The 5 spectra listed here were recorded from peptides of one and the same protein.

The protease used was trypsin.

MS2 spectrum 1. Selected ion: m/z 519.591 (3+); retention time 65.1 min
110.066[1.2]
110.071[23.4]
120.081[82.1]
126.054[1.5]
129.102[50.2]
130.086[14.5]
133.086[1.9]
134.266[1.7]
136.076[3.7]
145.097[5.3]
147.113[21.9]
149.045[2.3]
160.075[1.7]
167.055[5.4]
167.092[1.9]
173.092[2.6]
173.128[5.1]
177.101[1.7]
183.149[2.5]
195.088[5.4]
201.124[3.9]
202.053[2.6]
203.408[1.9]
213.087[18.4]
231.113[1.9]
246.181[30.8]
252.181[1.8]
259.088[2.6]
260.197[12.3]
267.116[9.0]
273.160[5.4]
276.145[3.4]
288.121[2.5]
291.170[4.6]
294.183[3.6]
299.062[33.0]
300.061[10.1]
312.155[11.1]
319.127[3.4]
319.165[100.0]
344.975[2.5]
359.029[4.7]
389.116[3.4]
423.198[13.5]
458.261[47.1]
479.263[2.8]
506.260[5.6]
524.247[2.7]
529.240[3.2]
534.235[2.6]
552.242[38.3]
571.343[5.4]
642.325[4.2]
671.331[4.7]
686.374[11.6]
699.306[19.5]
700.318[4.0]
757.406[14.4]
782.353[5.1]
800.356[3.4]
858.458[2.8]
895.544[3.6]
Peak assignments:
110.071 → H immonium
120.081 → F immonium
129.102 → y1-H2O
130.086 → y1-NH3
145.097 → internal TA-CO
147.113 → y1
167.092 → a2
173.092 → internal TA
195.088 → b2
213.087 → internal PD
246.181 → y2
276.145 → b3-H2O
288.121 → internal TAD
312.155 → internal PDV
423.198 → b4
458.261 → y4
524.247 → a5
534.235 → b5-H2O
552.242 → b5
571.343 → y5
686.374 → y6
699.306 → b6
757.406 → y7
782.353 → b7-H2O
800.356 → b7
858.458 → y8
Assignment: HGVEEFTADIPDVK [0.99]

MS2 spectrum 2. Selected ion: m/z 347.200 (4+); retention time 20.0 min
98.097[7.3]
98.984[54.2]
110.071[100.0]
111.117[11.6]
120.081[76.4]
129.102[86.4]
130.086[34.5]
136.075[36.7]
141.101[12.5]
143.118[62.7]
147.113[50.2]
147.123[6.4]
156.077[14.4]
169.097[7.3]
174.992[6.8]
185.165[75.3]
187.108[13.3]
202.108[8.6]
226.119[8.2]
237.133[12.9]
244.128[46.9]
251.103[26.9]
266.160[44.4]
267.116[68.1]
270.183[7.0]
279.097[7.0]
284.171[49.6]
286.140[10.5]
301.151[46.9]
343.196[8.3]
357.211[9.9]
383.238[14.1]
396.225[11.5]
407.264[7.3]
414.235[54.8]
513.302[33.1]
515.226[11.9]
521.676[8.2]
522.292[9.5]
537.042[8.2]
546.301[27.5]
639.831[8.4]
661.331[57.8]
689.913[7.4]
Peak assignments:
110.071 → H immonium
129.102 → y1-H2O
130.086 → y1-NH3
136.075 → Y immonium
147.113 → y1
226.119 → b2-H2O
237.133 → internal VH
244.128 → b2
251.103 → internal DY-CO
266.160 → y2-H2O
270.183 → internal IGV
279.097 → internal DY
284.171 → y2
286.140 → internal DIG
357.211 → b3
383.238 → y3
396.225 → b4-H2O
414.235 → b4
513.302 → b5
515.226 → internal DYVH
546.301 → y4
661.331 → y5
Assignment: KDIGVLVDYVHK [0.99]

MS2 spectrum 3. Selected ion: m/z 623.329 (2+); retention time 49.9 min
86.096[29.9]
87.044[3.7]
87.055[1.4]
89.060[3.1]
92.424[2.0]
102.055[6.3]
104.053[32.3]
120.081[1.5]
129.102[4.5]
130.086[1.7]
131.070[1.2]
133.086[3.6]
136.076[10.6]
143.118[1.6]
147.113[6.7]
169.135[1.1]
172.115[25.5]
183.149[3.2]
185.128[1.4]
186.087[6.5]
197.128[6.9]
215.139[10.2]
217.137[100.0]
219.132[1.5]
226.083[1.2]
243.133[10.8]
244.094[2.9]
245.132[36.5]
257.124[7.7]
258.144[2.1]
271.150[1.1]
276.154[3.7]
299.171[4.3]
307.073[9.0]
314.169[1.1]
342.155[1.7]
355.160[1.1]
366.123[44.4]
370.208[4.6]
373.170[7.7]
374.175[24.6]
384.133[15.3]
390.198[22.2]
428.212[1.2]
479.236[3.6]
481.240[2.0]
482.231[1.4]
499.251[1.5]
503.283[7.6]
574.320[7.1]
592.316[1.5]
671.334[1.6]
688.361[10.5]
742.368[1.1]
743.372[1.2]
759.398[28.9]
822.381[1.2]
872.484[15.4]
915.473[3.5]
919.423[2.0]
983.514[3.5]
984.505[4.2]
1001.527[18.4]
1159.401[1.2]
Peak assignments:
86.096 → L/I immonium
87.055 → N immonium
102.055 → E immonium
104.053 → M immonium
129.102 → y1-H2O
130.086 → y1-NH3
147.113 → y1
185.128 → internal IA
186.087 → internal AN
215.139 → internal LE-CO
217.137 → a2
226.083 → internal NE-H2O
243.133 → internal LE
244.094 → internal NE
245.132 → b2
257.124 → internal ANA
258.144 → y2-H2O
276.154 → y2
299.171 → internal IAN
314.169 → internal EIA
370.208 → internal IANA
373.170 → y3-NH3
374.175 → b3
390.198 → y3
428.212 → internal EIAN
503.283 → y4
574.320 → y5
671.334 → y6-NH3
688.361 → y6
742.368 → y7-NH3
743.372 → b7
759.398 → y7
872.484 → y8
983.514 → y9-H2O
984.505 → y9-NH3
1001.527 → y9
Assignment: MLEIANAINEK [0.99]

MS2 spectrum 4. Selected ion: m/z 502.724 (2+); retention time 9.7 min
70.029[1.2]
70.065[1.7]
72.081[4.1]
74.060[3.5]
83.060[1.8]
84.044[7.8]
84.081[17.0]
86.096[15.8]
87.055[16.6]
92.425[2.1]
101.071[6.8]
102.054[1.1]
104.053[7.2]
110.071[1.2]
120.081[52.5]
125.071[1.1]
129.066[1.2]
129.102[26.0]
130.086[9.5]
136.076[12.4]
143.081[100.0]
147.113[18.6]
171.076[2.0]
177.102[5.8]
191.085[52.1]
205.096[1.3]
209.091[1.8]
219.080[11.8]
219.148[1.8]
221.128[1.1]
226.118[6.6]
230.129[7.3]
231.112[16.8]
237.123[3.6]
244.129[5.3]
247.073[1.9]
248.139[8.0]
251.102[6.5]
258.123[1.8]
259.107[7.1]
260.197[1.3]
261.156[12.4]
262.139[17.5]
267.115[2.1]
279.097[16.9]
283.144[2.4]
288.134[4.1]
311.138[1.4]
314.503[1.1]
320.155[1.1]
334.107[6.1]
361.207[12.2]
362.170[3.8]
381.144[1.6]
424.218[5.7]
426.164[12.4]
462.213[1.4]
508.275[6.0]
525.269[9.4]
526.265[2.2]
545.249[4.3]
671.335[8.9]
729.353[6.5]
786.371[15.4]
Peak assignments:
72.081 → V immonium
84.081 → K-NH3 immonium
104.053 → M immonium
120.081 → F immonium
129.102 → y1-H2O
130.086 → y1-NH3
136.076 → Y immonium
147.113 → y1
191.085 → a2
219.080 → b2
244.129 → y2-H2O
262.139 → y2
334.107 → b3
361.207 → y3
362.170 → internal FVD
426.164 → internal DYF
508.275 → y4
671.335 → y5
786.371 → y6
Assignment: SMDYFVDK [0.99]

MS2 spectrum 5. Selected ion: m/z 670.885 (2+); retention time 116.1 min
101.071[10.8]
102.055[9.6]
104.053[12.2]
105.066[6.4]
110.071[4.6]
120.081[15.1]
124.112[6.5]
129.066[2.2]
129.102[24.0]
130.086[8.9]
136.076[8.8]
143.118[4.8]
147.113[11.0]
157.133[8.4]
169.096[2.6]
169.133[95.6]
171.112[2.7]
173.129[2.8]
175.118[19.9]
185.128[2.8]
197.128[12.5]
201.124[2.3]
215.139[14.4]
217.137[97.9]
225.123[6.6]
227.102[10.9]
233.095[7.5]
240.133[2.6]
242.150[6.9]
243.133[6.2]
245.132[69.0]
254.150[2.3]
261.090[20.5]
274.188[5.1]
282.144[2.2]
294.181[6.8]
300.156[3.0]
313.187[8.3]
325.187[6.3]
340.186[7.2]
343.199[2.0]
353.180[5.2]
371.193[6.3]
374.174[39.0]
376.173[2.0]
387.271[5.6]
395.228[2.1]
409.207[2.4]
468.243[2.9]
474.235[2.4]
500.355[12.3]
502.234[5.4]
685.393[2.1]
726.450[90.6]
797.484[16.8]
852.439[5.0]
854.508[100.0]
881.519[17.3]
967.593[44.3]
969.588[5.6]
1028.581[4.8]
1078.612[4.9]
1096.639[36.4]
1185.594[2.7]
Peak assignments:
101.071 → internal GA-CO
102.055 → E immonium
104.053 → M immonium
129.066 → internal GA
143.118 → internal LG-CO
169.096 → internal AP
171.112 → internal LG
175.118 → y1
215.139 → internal EL-CO
217.137 → a2
225.123 → internal EL-H2O
227.102 → internal PE
233.095 → internal ME-CO
242.150 → internal LGA
243.133 → internal EL
245.132 → b2
261.090 → internal ME
274.188 → y2
282.144 → internal ELG-H2O
300.156 → internal ELG
340.186 → internal PEI
371.193 → internal ELGA
374.174 → b3
387.271 → y3
500.355 → y4
726.450 → y6
797.484 → y7
854.508 → y8
967.593 → y9
1096.639 → y10
Assignment: LMELGAPEIIVR [0.99]

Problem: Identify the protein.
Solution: Bifunctional DNA-directed RNA polymerase subunit beta-beta' (rpoBC, O25806, Helicobacter pylori).